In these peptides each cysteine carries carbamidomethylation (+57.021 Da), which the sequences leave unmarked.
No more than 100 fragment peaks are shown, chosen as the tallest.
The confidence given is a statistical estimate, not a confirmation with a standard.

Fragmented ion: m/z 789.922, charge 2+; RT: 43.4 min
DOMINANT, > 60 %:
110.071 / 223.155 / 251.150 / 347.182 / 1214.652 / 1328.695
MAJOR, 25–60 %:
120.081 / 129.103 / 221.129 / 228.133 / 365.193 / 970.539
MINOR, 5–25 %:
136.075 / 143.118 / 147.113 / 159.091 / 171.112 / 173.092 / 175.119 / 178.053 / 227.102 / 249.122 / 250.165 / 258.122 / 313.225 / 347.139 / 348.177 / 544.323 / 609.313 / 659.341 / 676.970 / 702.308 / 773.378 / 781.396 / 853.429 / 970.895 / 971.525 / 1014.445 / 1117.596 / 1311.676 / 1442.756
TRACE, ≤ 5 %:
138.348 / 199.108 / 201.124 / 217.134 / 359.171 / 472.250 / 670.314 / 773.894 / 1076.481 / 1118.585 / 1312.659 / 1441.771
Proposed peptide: HLNPFPANTGEILR
Reliability: very likely, 90%
Other contenders: none found
Modifications: none; Elemental formula: C71H111N21O20; Monoisotopic mass: 1577.8314 Da; Intensity explained: 67%; Cleavages seen: 6 of 13; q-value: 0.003; Observed mass: 1577.829 Da
Ion assignments:
1214.652: y11
347.182: b3-H2O
251.150: b2
1328.695: y12
223.155: a2
110.071: immonium H
970.539: y9
228.133: int LN
365.193: b3
120.081: immonium F
175.119: y1
609.313: b5
1117.596: y10
1311.676: y12-NH3
1441.771: y13
359.171: int NPF

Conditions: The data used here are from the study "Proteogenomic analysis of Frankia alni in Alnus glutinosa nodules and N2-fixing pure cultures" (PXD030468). The sample is from Frankia alni. Proteins were proteolysed with trypsin. Data acquired on Q Exactive HF.